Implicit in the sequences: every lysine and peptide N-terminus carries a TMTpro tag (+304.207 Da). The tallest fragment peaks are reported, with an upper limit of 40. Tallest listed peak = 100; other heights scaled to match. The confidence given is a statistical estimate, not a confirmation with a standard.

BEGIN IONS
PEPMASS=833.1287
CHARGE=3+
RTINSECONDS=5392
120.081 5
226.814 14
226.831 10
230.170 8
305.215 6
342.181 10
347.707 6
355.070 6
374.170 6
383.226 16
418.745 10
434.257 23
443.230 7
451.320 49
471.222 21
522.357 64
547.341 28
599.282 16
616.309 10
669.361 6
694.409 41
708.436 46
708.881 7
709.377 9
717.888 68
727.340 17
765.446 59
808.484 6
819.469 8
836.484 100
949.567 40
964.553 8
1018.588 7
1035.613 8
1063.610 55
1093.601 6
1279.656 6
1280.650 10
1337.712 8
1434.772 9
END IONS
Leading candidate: ELFAALNPPFEQQWAK (high)
PTMs: only the fixed ones | Molecular formula: C106[13C]14H179N23[15N]4O30 | Error: -0.8 ppm | Share of listed intensity explained: 87% | Bond coverage: 13 of 15 | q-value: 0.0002 | Order taken from the database: P9-F10
Peaks accounted for: [(120.081, "imm F"), (305.215, "whole tag"), (342.181, "int PPF"), (374.170, "int PFE"), (434.257, "b1"), (451.320, "y1"), (471.222, "int PPFE"), (522.357, "y2"), (547.341, "b2"), (599.282, "int PPFEQ"), (669.361, "y8++"), (694.409, "b3"), (708.436, "y3"), (708.881, "y9-H2O++"), (709.377, "y9-NH3++"), (717.888, "y9++"), (727.340, "int PPFEQQ"), (765.446, "b4"), (808.484, "a5"), (819.469, "y4-NH3"), (836.484, "b5"), (949.567, "b6"), (964.553, "y5"), (1035.613, "a7"), (1063.610, "b7"), (1093.601, "y6"), (1337.712, "y8"), (1434.772, "y9")]

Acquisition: The digesting enzyme was trypsin. Instrument of acquisition: Orbitrap Fusion Lumos.